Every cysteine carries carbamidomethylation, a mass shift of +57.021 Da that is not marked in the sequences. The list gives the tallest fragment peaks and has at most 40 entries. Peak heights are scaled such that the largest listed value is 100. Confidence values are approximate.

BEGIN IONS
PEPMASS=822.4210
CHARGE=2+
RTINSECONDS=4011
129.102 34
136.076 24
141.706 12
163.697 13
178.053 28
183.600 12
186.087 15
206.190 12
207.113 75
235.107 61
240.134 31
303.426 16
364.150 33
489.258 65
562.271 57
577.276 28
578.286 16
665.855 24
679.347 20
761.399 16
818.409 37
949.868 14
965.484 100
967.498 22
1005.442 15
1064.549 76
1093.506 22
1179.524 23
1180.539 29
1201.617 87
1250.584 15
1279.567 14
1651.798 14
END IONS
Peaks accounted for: y4 = 489.258; y7 +TID = 818.409; y8 +F = 965.484; y9 +V = 1064.549; y10 +H = 1201.617; b2 +GQ = 186.087; b6 = 679.347; b10++ = 578.286; b5-H2O = 562.271
Top candidate: GQEKHVFTIDWAGR
Conf.: 0.90
Other contenders: none
PTMs: none
Chemical formula: C74H110N22O21
Precursor mass error: +3.6 ppm
Backbone bonds with an ion: 6 of 13
From protein: Polyribonucleotide nucleotidyltransferase (pnp, A0ABM5LWP3)
Location: 2-15
Protein's organism: Bacillus atrophaeus
Stretches of unproven order: G1-Q2, E3-K4, T8-D10, W11-R14

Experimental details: The sample was prepared from Bacillus atrophaeus ATCC 9372. The sample: strain: ATCC 9372; material: spores; extract: SDS-PAGE single band, trypsin digest. Peptides were generated by digestion with trypsin. The instrument was Q Exactive HF.